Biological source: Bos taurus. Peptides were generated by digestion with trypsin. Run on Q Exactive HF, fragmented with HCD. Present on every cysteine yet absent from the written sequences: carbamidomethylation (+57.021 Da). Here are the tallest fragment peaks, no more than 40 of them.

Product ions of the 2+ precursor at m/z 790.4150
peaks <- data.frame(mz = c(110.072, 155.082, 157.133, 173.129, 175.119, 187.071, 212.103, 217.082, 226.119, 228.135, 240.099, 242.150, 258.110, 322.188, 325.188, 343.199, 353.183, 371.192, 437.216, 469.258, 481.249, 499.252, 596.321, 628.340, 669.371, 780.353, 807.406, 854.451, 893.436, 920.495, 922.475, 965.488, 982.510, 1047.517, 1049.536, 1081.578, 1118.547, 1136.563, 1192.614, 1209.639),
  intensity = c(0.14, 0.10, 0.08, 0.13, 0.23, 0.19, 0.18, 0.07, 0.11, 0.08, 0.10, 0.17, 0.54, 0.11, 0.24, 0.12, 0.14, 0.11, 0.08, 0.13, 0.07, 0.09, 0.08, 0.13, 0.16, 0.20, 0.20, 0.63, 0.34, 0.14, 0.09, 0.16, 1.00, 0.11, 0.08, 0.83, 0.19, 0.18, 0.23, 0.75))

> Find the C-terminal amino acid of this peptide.
R (arginine).

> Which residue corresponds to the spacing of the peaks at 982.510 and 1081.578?
The residue matching the gap of 99.068 is valine (V), residue mass 99.068.

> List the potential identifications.
EGAIQVQGQSLFFR, near certain

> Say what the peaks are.
175.119 (y1); 187.071 (b2); 228.135 (internal-QV); 240.099 (b3-H2O); 242.150 (internal-IQ); 258.110 (b3); 322.188 (y2); 343.199 (a4); 353.183 (b4-H2O); 371.192 (b4); 469.258 (y3); 499.252 (b5); 596.321 (y10-H2O^2); 669.371 (y5); 854.451 (y7); 965.488 (y8-NH3); 982.510 (y8); 1081.578 (y9); 1192.614 (y10-NH3); 1209.639 (y10)

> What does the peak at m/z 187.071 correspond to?
Peak at m/z 187.071, assigned b2: the first 2 residues (EG), charge 1+.

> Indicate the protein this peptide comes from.
Putative protein-lysine deacylase ABHD14B (ABHD14B, A7YY28), residues 8 to 21.

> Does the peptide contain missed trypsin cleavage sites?
None.